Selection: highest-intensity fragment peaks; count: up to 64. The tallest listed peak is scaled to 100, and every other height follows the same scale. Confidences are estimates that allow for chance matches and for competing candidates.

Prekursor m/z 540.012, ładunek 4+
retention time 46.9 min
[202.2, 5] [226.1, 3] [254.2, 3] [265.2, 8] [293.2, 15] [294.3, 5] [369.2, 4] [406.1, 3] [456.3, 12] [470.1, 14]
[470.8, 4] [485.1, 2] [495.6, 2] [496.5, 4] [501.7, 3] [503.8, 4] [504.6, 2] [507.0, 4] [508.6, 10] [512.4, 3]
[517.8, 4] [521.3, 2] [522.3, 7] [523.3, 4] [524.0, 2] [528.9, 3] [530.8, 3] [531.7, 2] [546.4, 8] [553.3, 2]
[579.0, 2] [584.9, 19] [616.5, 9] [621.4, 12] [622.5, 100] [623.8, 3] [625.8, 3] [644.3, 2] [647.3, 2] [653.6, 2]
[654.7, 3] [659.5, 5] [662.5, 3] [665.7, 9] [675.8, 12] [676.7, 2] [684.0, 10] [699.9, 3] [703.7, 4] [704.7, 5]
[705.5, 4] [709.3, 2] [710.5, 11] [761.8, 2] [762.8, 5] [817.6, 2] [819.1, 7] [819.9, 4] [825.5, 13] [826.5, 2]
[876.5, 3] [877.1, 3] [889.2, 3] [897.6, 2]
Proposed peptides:
* YEIDLDTSDHAHLEHISR(+6) (99%)
Modified residues: a heavy SILAC label on R18
Chemical formula: C86[13C]6H139N27O33
Theoretical neutral mass: 2156.0230 Da
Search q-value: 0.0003
Protein: ATP-dependent 6-phosphofructokinase, muscle type (Pfkm, P47857)
Residues: 755-772
Species: Mus musculus
Residues the ladder does not order: D6-A11, H12-R18
Explained peaks:
  265.2 a2
  293.2 b2
  406.1 b3
  508.6 y13³⁺
  521.3 b4
  546.4 y14³⁺
  584.9 y15³⁺
  622.5 y16³⁺
  665.7 y17³⁺
  819.1 y14²⁺
  876.5 y15²⁺
  897.6 y7

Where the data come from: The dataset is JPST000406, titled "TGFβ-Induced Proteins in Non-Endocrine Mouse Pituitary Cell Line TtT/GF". Sampled organism(s): Mus musculus. The study asks which proteins are induced by TGFβ in the mouse pituitary cell line TtT/GF, which has folliculostellate and pericyte-like properties. SILAC was used: vehicle-treated cells in light medium were mixed with heavy-labelled cells treated with TGFβ or with the TGFβ receptor I inhibitor SB431542, in three experiments, with fractionated samples measured twice. The sample: strain: TtT/GF; material: cultured cells; silac mix: vehicle (light) and TGFβ (heavy); fraction: fraction 5. Enzyme used for proteolysis: trypsin. The instrument used was LTQ Orbitrap. Fragments were measured at unit resolution, so match them within 0.5 m/z.